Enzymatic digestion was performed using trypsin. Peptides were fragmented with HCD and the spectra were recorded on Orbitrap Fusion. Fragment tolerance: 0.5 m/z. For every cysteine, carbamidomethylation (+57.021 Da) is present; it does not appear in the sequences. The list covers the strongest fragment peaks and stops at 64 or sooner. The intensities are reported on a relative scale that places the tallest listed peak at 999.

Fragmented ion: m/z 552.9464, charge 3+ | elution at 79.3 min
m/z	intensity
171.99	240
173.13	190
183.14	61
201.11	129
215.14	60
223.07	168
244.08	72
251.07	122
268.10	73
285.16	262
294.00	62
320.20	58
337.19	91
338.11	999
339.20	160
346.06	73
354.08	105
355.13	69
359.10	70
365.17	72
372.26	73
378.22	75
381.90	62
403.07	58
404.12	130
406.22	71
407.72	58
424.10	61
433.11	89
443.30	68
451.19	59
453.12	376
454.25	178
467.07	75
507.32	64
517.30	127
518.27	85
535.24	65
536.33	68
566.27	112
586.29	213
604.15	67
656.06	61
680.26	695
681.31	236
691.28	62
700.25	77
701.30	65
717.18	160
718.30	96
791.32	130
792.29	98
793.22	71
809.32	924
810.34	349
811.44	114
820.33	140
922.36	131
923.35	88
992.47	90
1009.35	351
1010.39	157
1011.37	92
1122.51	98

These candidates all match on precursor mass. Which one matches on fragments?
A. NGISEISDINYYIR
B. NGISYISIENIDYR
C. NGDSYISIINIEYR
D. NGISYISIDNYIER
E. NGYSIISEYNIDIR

The answer is B.

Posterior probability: 0.99
Fragment matches:
- b2, 171.99
- b3, 285.16
- y2, 338.11
- b4-18, 354.08
- b7-18(2+), 359.10
- b4, 372.26
- y3, 453.12
- b5, 535.24
- y4, 566.27
- y5, 680.26
- y5 13C, 681.31
- y6-18, 791.32
- y6, 809.32
- y6 13C, 810.34
- y7, 922.36
- y7 13C, 923.35
- y8, 1009.35
- y8 13C, 1010.39
- y9, 1122.51